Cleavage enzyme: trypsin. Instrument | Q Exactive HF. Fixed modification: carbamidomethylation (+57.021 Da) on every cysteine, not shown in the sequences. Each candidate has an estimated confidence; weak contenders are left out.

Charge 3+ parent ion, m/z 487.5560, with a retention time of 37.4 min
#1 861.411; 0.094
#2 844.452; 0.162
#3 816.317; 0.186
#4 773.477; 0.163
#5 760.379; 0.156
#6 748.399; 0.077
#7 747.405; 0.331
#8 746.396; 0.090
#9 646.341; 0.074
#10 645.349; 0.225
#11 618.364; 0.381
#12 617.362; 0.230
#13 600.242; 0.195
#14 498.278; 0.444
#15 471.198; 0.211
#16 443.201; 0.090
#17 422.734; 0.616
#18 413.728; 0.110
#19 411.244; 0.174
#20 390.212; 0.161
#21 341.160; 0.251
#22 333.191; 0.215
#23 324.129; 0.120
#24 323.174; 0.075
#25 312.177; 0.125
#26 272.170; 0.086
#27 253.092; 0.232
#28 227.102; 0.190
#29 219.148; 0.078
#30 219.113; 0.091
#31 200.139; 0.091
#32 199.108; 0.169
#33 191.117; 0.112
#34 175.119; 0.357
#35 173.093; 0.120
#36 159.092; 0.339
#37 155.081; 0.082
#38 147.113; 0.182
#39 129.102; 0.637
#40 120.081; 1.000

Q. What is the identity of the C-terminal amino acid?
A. Arginine, i.e. R.

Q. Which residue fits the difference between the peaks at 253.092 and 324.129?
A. Delta = 71.037; match: alanine (A) (residue mass 71.037).

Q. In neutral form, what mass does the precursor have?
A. By the relation M = (m/z − 1.00728) × 3, M is 1459.646 Da.

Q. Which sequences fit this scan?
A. HDAFETDFSVHR
Assignment confidence: 0.99

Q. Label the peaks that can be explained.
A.
- 120.081: F immonium
- 498.278: y4
- 175.119: y1
- 253.092: b2
- 645.349: y5
- 471.198: b4
- 600.242: b5
- 227.102: b4-H2O++
- 816.317: b7
- 411.244: y3
- 760.379: y6
- 312.177: y2
- 324.129: b3
- 191.117: internal AF-CO
- 861.411: y7
- 219.113: internal AF
- 443.201: a4
- 323.174: y5++

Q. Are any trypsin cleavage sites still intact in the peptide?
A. There are none.

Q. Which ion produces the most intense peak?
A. m/z 120.081: F immonium, the immonium ion of phenylalanine.